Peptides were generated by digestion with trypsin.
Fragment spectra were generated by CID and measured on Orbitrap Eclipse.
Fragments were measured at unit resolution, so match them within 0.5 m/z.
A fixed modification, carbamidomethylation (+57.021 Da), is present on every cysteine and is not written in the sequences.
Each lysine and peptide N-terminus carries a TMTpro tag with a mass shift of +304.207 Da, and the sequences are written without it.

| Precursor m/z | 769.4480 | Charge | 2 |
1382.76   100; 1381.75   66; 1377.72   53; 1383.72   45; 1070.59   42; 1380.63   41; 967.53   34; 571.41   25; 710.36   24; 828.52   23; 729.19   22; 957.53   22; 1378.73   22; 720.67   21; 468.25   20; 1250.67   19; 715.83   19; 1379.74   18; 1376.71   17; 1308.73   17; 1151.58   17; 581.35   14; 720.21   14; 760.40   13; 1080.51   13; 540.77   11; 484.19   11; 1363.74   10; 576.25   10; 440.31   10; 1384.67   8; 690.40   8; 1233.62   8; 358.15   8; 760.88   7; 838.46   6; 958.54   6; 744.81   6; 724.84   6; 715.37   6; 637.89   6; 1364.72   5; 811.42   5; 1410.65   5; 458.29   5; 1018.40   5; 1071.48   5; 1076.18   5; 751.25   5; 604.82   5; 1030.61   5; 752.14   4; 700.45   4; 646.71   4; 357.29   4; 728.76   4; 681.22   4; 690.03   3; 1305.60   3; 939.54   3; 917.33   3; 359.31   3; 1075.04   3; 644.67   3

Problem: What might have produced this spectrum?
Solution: YLEQEIAVLR, confident, 99%

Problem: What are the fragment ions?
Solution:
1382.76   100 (n/a); 1381.75   66 (n/a); 1377.72   53 (n/a); 1383.72   45 (n/a); 1070.59   42 (y9); 1380.63   41 (n/a); 967.53   34 (b5); 571.41   25 (y5); 710.36   24 (b3); 828.52   23 (y7); 729.19   22 (n/a); 957.53   22 (y8); 1378.73   22 (n/a); 720.67   21 (n/a); 468.25   20 (b1); 1250.67   19 (b8); 715.83   19 (n/a); 1379.74   18 (n/a); 1376.71   17 (n/a); 1308.73   17 (n/a); 1151.58   17 (b7); 581.35   14 (b2); 720.21   14 (n/a); 760.40   13 (precursor-H2O^2+); 1080.51   13 (b6); 540.77   11 (n/a); 484.19   11 (n/a); 1363.74   10 (b9); 576.25   10 (n/a); 440.31   10 (y4-H2O or a1); 1384.67   8 (n/a); 690.40   8 (n/a); 1233.62   8 (b8-NH3); 358.15   8 (n/a); 760.88   7 (n/a); 838.46   6 (b4); 958.54   6 (y8 iso1); 744.81   6 (n/a); 724.84   6 (n/a); 715.37   6 (n/a); 637.89   6 (n/a); 1364.72   5 (b9 iso1); 811.42   5 (y7-NH3); 1410.65   5 (n/a); 458.29   5 (y4); 1018.40   5 (n/a); 1071.48   5 (y9 iso1); 1076.18   5 (n/a); 751.25   5 (n/a); 604.82   5 (n/a); 1030.61   5 (n/a); 752.14   4 (n/a); 700.45   4 (y6); 646.71   4 (n/a); 357.29   4 (n/a); 728.76   4 (n/a); 681.22   4 (n/a); 690.03   3 (n/a); 1305.60   3 (n/a); 939.54   3 (n/a); 917.33   3 (n/a); 359.31   3 (n/a); 1075.04   3 (n/a); 644.67   3 (n/a)

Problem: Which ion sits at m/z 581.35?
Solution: The peak at m/z 581.35 comes from b2, that is, the first 2 residues (YL), charge 1+.

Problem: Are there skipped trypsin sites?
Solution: Zero.

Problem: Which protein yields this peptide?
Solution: AAA ATPase forming ring-shaped complexes (arc, A0A291Q4L0), residues 27 to 36.

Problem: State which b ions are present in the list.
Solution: b1, b2, b3, b4, b5, b6, b7, b8 and b9.